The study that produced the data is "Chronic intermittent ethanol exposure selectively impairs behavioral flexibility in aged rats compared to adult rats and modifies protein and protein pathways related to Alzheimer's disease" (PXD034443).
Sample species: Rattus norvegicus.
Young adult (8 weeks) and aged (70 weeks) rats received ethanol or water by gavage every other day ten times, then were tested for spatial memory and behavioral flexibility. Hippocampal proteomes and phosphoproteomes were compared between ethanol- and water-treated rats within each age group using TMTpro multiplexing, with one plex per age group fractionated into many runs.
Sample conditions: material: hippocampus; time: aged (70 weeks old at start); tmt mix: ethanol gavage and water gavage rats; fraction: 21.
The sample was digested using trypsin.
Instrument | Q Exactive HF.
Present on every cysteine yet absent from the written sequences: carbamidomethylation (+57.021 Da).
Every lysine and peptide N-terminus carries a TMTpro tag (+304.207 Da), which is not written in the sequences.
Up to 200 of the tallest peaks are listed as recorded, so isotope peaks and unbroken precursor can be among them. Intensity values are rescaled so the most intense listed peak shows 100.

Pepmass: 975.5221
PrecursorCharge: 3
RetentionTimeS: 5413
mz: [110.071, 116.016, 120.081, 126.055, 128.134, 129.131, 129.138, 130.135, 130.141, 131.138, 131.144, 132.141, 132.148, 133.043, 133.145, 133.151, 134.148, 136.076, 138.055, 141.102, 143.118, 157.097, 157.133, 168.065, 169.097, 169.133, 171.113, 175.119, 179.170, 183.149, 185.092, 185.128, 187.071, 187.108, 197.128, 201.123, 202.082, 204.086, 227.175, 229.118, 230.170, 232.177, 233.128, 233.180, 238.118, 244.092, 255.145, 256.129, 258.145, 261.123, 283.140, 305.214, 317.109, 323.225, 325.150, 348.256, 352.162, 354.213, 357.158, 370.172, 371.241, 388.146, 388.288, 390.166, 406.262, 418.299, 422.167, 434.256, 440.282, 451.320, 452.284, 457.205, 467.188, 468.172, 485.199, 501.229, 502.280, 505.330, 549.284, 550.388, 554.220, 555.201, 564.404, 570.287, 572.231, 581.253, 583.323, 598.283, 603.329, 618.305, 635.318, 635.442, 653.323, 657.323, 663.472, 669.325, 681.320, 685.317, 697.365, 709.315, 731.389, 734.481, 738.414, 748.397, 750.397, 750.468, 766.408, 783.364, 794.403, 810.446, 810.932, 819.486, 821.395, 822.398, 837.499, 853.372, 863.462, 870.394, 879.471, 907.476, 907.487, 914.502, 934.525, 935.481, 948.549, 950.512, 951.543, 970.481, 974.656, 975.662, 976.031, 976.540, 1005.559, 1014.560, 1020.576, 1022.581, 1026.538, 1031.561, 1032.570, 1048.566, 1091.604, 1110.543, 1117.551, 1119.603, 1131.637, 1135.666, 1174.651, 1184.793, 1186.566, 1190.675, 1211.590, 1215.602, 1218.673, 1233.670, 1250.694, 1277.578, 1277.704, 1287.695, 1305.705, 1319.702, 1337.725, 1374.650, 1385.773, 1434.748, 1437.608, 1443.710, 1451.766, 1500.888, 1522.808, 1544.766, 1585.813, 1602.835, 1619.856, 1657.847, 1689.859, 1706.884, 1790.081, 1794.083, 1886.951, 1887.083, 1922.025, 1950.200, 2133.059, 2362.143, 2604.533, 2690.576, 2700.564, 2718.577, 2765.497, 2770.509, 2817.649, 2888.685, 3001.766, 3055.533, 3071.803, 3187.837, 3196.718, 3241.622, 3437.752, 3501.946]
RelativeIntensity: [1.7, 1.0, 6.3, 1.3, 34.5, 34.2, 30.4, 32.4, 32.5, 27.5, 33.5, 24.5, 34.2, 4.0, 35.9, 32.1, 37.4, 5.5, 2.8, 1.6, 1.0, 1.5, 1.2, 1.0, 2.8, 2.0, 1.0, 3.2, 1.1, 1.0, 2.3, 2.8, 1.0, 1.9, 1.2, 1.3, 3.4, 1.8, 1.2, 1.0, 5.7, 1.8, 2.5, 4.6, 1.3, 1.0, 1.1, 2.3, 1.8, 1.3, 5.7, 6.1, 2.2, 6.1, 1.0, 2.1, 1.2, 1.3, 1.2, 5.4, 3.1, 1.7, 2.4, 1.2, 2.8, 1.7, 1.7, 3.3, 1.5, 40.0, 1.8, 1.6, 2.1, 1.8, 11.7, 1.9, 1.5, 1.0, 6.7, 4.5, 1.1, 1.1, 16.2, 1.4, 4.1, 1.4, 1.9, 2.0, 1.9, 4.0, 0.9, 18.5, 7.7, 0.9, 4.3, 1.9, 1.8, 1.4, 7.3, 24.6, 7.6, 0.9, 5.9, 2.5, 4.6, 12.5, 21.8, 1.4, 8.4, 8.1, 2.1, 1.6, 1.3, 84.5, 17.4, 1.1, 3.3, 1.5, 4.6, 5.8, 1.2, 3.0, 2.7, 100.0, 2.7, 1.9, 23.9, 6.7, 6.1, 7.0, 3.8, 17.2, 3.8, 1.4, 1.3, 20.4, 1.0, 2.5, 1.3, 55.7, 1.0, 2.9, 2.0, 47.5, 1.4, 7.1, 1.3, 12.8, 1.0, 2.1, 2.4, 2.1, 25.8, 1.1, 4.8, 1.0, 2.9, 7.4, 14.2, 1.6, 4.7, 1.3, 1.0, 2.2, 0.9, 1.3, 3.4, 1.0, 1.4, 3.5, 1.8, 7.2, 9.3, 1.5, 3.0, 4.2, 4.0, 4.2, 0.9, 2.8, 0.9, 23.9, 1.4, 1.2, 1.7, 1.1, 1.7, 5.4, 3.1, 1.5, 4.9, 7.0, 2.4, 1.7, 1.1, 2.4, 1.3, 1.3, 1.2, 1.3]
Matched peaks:
| m/z | ion |
|---|---|
| 128.134 | reporter ion |
| 129.131 | reporter ion |
| 129.138 | reporter ion |
| 130.135 | reporter ion |
| 130.141 | reporter ion |
| 131.138 | reporter ion |
| 131.144 | reporter ion |
| 132.141 | reporter ion |
| 132.148 | reporter ion |
| 133.043 | immonium C(cam) |
| 133.145 | reporter ion |
| 133.151 | reporter ion |
| 134.148 | reporter ion |
| 141.102 | PA-CO internal |
| 143.118 | AV-CO internal |
| 157.097 | SP-CO internal |
| 157.133 | LA-CO internal |
| 169.097 | PA internal |
| 171.113 | AV internal |
| 185.092 | SP internal |
| 185.128 | LA internal |
| 187.071 | DA internal |
| 187.108 | VS internal |
| 201.123 | DL-CO internal |
| 202.082 | NS internal |
| 227.175 | LI internal |
| 229.118 | DL internal |
| 238.118 | SPA-H2O internal |
| 256.129 | SPA internal |
| 258.145 | AVS internal |
| 283.140 | PAN internal |
| 305.214 | tag ion |
| 317.109 | NSD internal |
| 370.172 | SPAN internal |
| 388.146 | ANSD internal |
| 406.262 | a1 |
| 434.256 | b1 |
| 451.320 | y1 |
| 485.199 | PANSD internal |
| 549.284 | b2 |
| 564.404 | y2 |
| 598.283 | PANSDL internal |
| 635.442 | y3 |
| 681.320 | a3 |
| 709.315 | b3 |
| 750.468 | y4 |
| 794.403 | a4 |
| 819.486 | y5-H2O |
| 822.398 | b4 |
| 837.499 | y5 |
| 907.487 | a5 |
| 934.525 | y6-NH3 |
| 935.481 | b5 |
| 951.543 | y6 |
| 1005.559 | y7-NH3 |
| 1020.576 | a6 |
| 1022.581 | y7 |
| 1048.566 | b6 |
| 1091.604 | a7 |
| 1119.603 | b7 |
| 1135.666 | y8 |
| 1190.675 | a8 |
| 1218.673 | b8 |
| 1233.670 | y9-NH3 |
| 1250.694 | y9 |
| 1277.704 | a9 |
| 1287.695 | b9-H2O |
| 1305.705 | b9 |
| 1319.702 | y10-H2O |
| 1337.725 | y10 |
| 1434.748 | y11-NH3 |
| 1451.766 | y11 |
| 1522.808 | y12 |
| 1602.835 | y13-NH3 |
| 1619.856 | y13 |
| 1657.847 | b13-NH3 |
| 1689.859 | y14-NH3 |
| 1706.884 | y14 |
Putative peptide: EN[Deamidated]CLILAVSPANSDLANSDALK
Posterior probability: 0.99
Modified residues: deamidation on N2 | Calculated mass: 2923.5458 Da | Mass error: -0.4 ppm | Matched intensity: 74% | Protein: Dynamin-1 (Dnm1, P21575) | Location: 167-188 | Measured neutral mass: 2923.544 Da